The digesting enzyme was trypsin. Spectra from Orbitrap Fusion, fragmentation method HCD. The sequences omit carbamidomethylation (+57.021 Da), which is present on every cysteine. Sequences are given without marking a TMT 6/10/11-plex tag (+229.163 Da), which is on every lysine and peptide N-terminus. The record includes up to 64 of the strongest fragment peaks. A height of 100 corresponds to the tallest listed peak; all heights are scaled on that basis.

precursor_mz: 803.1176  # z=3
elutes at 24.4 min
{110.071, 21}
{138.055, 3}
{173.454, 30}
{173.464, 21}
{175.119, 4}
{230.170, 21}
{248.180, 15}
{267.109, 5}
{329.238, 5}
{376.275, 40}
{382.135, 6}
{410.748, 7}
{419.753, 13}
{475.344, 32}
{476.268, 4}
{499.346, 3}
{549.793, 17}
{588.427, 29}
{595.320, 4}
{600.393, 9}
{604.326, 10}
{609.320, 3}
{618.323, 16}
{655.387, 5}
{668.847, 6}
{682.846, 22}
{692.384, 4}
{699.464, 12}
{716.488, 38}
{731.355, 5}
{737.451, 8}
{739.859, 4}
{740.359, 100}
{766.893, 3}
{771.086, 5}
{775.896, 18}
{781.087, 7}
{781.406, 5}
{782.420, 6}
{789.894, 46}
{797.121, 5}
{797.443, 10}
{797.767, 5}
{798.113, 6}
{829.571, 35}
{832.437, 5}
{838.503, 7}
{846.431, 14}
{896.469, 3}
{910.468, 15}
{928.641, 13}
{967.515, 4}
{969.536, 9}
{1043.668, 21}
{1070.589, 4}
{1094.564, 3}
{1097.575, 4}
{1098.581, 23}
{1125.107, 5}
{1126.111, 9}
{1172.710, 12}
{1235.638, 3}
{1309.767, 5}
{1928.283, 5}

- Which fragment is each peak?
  [(740.359, "b11 2+"), (789.894, "b12 2+"), (376.275, "y1"), (716.488, "y4"), (829.571, "y5"), (475.344, "y2"), (588.427, "y3"), (1098.581, "b8"), (682.846, "b10 2+"), (110.071, "imm(H)"), (230.170, "whole tag"), (1043.668, "y7"), (549.793, "b8 2+"), (618.323, "b9 2+"), (910.468, "b14 2+"), (846.431, "b13 2+"), (928.641, "y6"), (419.753, "b6 2+"), (1172.710, "y8"), (699.464, "y4-NH3"), (797.443, "precursor-NH3 3+"), (969.536, "b7"), (600.393, "b4"), (737.451, "b5"), (410.748, "b6-H2O 2+"), (838.503, "b6"), (382.135, "HED internal"), (731.355, "b11-H2O 2+"), (655.387, "y9 2+"), (329.238, "b1"), (797.121, "precursor-H2O 3+"), (1309.767, "y9"), (267.109, "EH internal"), (1070.589, "a8"), (476.268, "b7-H2O 2+"), (499.346, "b3"), (1235.638, "b9"), (609.320, "b9-H2O 2+")]

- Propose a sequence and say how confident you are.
  VGLTHTMEHEDVIQIVK
ID confidence: 99%